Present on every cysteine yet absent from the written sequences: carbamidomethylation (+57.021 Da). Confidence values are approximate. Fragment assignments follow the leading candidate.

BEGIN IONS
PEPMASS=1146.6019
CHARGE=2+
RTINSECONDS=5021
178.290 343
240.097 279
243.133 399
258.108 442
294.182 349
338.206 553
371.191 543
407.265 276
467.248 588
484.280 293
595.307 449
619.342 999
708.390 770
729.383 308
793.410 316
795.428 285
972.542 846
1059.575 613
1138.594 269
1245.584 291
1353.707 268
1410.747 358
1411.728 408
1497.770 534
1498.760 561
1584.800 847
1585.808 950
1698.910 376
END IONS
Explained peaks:
- int(EQ-H2O), 240.097
- int(IE), 243.133
- int(EQ), 258.108
- y2, 294.182
- b3, 338.206
- int(IEQ), 371.191
- y3, 407.265
- b4, 467.248
- b5, 595.307
- y5, 619.342
- b6, 708.390
- y6-H2O, 729.383
- b7, 795.428
- y8, 972.542
- y9, 1059.575
- y11, 1353.707
- y12, 1410.747
- y13, 1497.770
- y14, 1584.800
- y14 iso1, 1585.808
Matches: {"(pyro)-QIIEQLSSGFFSPKQPDLFK": "99%"}
Molecular formula: C108H162N24O31
Calculated mass: 2291.1838 Da
Cleavages seen: 12 of 19
Observed mass: 2291.189 Da

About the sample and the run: Sample: Mus musculus. Tibialis anterior muscles pooled per group (3-6 mice), proteins extracted and trypsin digested, diGly (K-ε-GG) peptides enriched with the PTMScan Ubiquitin Remnant Motif kit, LC-MS/MS on Orbitrap Fusion Lumos. Experimental condition: material: tibialis anterior muscle (pooled); extract: diGly (K-ε-GG) ubiquitin remnant peptide enrichment. Protein digestion was performed with trypsin. MS instrument: Orbitrap Fusion Lumos | fragmentation: HCD.